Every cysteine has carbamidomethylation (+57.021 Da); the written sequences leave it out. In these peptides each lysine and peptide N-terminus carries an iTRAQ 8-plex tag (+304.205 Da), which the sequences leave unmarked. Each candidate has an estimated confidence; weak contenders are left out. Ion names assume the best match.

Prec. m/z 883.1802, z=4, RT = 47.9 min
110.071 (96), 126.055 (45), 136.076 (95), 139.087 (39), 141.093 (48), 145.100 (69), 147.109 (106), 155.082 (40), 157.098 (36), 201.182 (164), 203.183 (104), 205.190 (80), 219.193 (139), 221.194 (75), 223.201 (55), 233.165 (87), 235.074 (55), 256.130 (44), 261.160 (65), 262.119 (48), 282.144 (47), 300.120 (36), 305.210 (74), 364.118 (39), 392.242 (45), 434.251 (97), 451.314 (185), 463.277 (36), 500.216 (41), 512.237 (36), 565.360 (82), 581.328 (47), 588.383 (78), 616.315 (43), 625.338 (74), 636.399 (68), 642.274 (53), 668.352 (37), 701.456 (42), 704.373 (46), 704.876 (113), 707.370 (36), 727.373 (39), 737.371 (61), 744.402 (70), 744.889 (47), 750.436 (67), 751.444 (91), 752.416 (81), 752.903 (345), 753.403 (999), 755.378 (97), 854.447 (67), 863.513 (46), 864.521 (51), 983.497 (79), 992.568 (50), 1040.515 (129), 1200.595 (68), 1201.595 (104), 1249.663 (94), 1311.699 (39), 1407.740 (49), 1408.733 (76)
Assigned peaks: 110.07 immonium H, 136.08 immonium Y, 256.13 internal PGT, 305.21 cleaved tag, 364.12 internal SM[Oxidation]E, 434.25 b(1), 451.31 y(1), 581.33 b(2), 588.38 y(2), 625.34 y(7)^2+, 668.35 b(3), 701.46 y(3), 737.37 b(4)-H2O, 755.38 b(4), 854.45 b(5), 983.50 b(6), 992.57 y(5), 1040.52 b(7), 1249.66 y(7)
Interpretation: EFSSVEGVSM[Oxidation]EPGTFNVYPCYQLHK - high
Mods: oxidation on M10 | Formula: C144[13C]14H237N37[15N]2O48S2 | Calculated monoisotopic mass: 3528.7155 Da | Error: -6.7 ppm | Intensity explained: 27% | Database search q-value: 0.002 | Precursor neutral mass: 3528.692 Da

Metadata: The sample analysed here came from Capra hircus. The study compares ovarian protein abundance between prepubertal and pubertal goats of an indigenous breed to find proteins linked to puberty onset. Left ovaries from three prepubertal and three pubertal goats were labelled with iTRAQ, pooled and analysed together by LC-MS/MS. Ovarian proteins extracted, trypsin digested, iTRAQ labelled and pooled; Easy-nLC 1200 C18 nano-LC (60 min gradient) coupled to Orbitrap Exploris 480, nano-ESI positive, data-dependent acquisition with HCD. Experimental condition: strain: Anhui white goat; material: ovary; itraq mix: prepubertal and pubertal ovaries. The peptides come from proteins digested with trypsin.